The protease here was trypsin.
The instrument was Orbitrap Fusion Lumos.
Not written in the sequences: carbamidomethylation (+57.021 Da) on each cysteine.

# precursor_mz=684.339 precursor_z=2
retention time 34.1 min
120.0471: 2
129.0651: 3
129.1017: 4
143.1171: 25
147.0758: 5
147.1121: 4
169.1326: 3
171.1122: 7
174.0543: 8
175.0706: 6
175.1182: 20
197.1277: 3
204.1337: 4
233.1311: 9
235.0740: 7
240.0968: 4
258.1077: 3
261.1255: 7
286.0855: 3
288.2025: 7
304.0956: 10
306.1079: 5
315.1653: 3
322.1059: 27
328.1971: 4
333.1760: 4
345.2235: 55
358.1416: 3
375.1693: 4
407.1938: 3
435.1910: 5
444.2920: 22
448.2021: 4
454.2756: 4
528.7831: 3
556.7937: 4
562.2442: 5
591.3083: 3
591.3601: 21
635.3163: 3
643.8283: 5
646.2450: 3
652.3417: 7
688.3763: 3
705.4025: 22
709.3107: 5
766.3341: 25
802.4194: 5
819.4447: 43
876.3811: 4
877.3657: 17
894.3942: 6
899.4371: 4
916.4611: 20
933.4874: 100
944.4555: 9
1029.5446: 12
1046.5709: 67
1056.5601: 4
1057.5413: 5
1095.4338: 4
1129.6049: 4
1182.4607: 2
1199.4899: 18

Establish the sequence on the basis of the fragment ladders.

The neutral mass is 1366.663 Da for the 2+ precursor at m/z 684.339.

y ions read from the C-terminal end; the starting point is water plus a proton (19.018):
y1 175.1182: +156.1004 = R
y2 288.2025: +113.0843 = L/I
y3 345.2235: +57.0210 = G
y4 444.2920: +99.0685 = V
y5 591.3601: +147.0681 = F
y6 705.4025: +114.0424 = N
y7 819.4447: +114.0422 = N
y8 933.4874: +114.0427 = N
y9 1046.5709: +113.0835 = L/I
The gap from the last y ion to the whole peptide (MH+) is 321.10, which corresponds to an open gap

The b ions, taken from the N-terminus, build up from a proton (1.007):
b2 175.0706: +174.0633 = a gap consistent with S + S
b3 322.1059: +147.0353 = M(+15.99)
b4 435.1910: +113.0851 = L/I

Partial sequence: [gap 174.0633]M[Oxidation]LNNNFVGLR. L is written for L/I.

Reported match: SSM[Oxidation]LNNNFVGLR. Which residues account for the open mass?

174.0633: SS, 174.064 by calculation
Whole peptide: calculated 1366.666 Da, measured 1366.663.

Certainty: 99%
Identified fragments:
- y8, 933.49
- y9, 1046.57
- y3, 345.22
- y7, 819.44
- b3, 322.11
- GL-CO internal, 143.12
- y4, 444.29
- y6, 705.40
- y5, 591.36
- y1, 175.12
- y8-NH3, 916.46
- y9-NH3, 1029.54
- b3-H2O, 304.10
- M[Oxidation]L-CO internal, 233.13
- SM[Oxidation] internal, 235.07
- parent-CH4SO++, 652.34
- GL internal, 171.11
- M[Oxidation]L internal, 261.13
- y2, 288.20
- b2, 175.07
- y7-NH3, 802.42
- b4, 435.19
- a2, 147.08
- y3-NH3, 328.20
- y10-CH4SO, 1129.60
- M[Oxidation]LN internal, 375.17
- y6-NH3, 688.38
- b3-CH4SO, 258.11
- b6-NH3, 646.25
- a4, 407.19